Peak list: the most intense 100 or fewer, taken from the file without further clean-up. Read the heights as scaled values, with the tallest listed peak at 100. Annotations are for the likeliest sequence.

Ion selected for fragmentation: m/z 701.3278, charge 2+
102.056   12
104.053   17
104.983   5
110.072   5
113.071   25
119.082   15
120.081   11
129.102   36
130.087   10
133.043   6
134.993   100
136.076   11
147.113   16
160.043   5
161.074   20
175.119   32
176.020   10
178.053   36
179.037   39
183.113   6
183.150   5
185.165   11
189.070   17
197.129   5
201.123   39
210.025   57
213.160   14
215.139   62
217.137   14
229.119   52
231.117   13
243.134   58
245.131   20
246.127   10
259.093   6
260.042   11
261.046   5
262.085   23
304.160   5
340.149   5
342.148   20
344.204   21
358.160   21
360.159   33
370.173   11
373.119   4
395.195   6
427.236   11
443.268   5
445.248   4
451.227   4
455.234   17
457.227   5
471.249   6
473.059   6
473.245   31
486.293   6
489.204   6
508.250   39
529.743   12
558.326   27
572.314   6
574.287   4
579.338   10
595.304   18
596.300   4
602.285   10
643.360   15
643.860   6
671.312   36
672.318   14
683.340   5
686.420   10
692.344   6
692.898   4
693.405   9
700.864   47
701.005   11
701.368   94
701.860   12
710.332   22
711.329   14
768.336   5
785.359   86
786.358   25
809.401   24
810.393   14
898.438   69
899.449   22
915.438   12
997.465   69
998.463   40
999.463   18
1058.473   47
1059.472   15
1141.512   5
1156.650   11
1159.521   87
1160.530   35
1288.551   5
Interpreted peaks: 175.12 y1, 304.16 y2, 451.23 y3, 508.25 y4, 671.31 y5, 785.36 y6, 898.44 y7, 1058.47 y8, 529.74 y8^2, 1159.52 y9, 1288.55 y10, 243.13 b2, 768.34 y6-NH3, 1141.51 y9-H2O, 215.14 a2, 102.06 Imm-E, 120.08 Imm-F, 133.04 Imm-C(cam), 136.08 Imm-Y, 672.32 y5 iso1, 786.36 y6 iso1, 1059.47 y8 iso1, 1160.53 y9 iso1
Best candidate: LETC[Carbamidomethyl]LNYGFER
Probability: 0.99
Mods: carbamidomethylation on C4; Molecular formula: C61H92N16O20S; Theoretical neutral mass: 1400.6395 Da; Matched intensity: 33%; Cleavages seen: 10 of 10; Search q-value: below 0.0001; From protein: Coatomer subunit beta' (beta'COP, O62621)

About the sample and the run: Sampled organism(s): Drosophila melanogaster. Anti-Myc µMACS immunoprecipitation from whole larval lysate, SDS elution, trypsin digestion, nanoLC-MS/MS on EASY-nLC 1000 with Q Exactive Plus; Mascot/Proline identification, spectral-count quantification with an edgeR negative-binomial test. The sample: material: whole larvae lysate; extract: anti-Myc immunoprecipitation. The protease used was trypsin.